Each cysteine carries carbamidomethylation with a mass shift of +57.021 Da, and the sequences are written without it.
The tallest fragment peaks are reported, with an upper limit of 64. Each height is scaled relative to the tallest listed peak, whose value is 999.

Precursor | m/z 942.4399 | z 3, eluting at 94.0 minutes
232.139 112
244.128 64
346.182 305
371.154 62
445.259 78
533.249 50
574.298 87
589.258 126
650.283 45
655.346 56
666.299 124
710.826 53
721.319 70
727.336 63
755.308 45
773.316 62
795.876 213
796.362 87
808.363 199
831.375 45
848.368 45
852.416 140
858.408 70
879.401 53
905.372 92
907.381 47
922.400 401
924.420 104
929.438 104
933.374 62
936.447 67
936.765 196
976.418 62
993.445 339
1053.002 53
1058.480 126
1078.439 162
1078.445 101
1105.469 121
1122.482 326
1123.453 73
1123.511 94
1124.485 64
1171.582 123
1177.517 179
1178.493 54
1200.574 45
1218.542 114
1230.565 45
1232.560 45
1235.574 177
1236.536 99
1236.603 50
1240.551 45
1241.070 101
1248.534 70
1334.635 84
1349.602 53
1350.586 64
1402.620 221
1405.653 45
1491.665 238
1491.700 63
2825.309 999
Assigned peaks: y2 at 232.139, y3 at 346.182, y4 at 445.259, y5 at 574.298, y6 at 721.319, y7 at 808.363, y8 at 922.400, y9 at 993.445, y10 at 1122.482, y11 at 1235.574, y12 at 1334.635, y13 at 1405.653, b7 at 650.283, b11 at 1078.445, b12 at 1177.517, b13 at 1248.534, b14 at 1349.602, b16 at 1491.665, y8-CH4SO at 858.408, y8-NH3 at 905.372, y9-CH4SO at 929.438, y9-NH3 at 976.418, y10-CH4SO at 1058.480, y10-NH3 at 1105.469, y11-NH3 at 1218.542, b4-H2O at 371.154, b15-H2O at 1402.620, precursor-H2O+++ at 936.447, precursor-NH3+++ at 936.765, precursor at 2825.309, ATA internal at 244.128
Ranking:
- TASEGGFENNAVATAAVLEANSM[Oxidation]EVNGR (near certain)
Modified residues: oxidation on M23; Precursor mass error: +1.6 ppm; Matched intensity: 67%; Precursor neutral mass: 2824.298 Da; Order not shown by the fragments: T1-F7, E8-A11, G27-R28

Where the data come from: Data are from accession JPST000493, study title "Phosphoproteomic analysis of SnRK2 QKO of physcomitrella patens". Sample conditions: organism: Physcomitrella patens. The peptides come from proteins digested with trypsin. Recorded on TripleTOF 5600.